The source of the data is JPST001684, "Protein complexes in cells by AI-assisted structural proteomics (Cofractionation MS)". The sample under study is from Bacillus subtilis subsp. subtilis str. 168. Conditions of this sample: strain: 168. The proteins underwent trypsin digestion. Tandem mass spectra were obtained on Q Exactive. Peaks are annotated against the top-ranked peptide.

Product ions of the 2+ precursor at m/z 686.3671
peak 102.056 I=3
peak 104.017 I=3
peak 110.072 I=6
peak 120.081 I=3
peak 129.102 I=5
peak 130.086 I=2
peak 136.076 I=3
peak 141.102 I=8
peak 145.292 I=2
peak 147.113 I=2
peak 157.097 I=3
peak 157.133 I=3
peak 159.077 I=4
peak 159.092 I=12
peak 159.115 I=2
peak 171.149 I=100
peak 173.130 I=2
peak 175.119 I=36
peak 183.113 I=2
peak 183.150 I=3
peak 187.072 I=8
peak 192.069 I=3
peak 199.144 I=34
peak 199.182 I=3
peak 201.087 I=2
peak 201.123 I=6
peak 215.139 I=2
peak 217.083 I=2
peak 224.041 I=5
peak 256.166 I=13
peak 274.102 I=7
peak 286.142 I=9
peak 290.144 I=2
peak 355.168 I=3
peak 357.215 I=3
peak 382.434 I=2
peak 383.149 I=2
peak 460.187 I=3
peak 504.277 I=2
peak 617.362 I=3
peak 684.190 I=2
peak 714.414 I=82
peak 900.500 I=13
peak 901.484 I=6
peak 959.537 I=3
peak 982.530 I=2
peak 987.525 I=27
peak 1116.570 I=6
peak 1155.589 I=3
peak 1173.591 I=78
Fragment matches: 175.119 y1; 290.144 y2; 504.277 y4; 617.362 y5; 714.414 y6; 900.500 y7; 987.525 y8; 1116.570 y9; 1173.591 y10; 199.144 b2; 256.166 b3; 1155.589 y10-H2O; 171.149 a2; 129.102 internal-VG-CO; 157.097 internal-VG; 159.077 internal-GE-CO; 187.072 internal-GE; 215.139 internal-LT; 217.083 internal-ES; 274.102 internal-GES; 286.142 internal-VGE; 460.187 internal-GESW; 102.056 imm E; 159.092 imm W
Suggested sequence: VVGESWPLTIDR, very strong
Mods: none | Molecular formula: C62H98N16O19 | Theoretical neutral mass: 1370.7194 Da | Error: +0.2 ppm | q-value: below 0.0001 | Protein match: Methylthioribose kinase (mtnK, O31663) | Residues: 69-80 | Observed mass: 1370.720 Da